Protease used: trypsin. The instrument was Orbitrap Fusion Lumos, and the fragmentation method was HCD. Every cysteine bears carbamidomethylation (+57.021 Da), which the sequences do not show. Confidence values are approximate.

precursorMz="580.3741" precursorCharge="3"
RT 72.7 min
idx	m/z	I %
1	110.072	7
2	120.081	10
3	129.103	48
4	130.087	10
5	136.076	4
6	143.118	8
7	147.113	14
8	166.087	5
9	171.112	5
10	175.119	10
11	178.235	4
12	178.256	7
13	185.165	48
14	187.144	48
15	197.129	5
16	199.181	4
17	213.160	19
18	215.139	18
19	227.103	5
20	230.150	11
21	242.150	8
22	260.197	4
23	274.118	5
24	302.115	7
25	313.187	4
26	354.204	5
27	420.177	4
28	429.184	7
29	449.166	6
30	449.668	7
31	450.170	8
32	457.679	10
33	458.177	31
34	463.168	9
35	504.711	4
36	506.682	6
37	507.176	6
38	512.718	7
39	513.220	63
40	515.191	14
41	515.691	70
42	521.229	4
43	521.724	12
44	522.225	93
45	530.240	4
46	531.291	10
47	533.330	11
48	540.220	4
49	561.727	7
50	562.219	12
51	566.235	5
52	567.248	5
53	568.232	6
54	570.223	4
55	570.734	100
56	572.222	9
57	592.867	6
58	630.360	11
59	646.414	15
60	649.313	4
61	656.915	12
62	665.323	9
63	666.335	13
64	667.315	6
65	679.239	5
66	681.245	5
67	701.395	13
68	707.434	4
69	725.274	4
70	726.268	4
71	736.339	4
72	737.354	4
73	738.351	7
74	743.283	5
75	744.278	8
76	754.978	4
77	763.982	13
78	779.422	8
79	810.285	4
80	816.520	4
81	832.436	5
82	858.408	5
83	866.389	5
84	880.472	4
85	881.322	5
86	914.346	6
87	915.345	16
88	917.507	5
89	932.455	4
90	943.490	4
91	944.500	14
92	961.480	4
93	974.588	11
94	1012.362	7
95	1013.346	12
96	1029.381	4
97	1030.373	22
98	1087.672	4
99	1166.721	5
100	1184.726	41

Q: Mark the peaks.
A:
a2	185.17
y1-H2O	129.10
y12	1184.73
b2	213.16
y6	646.41
y1	147.11
y15++	763.98
y13++	656.92
y10	974.59
y5	533.33
y1-NH3	130.09
y12++	592.87
y12-H2O	1166.72
y8	816.52
y15-H2O++	754.98
y11	1087.67
y14++	707.43
y2	260.20

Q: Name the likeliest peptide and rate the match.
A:
1) LVLTKPLGTGIITTAIK, probability 0.99

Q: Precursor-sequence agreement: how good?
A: A theoretical m/z of 580.3729 puts the error at +2.1 ppm.

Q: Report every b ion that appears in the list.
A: b2.

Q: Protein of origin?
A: Selenide, water dikinase (selD, Q2RI12), residues 153 to 169; the same sequence is also encoded elsewhere (other genes: 1).

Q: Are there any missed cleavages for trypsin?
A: No site was missed.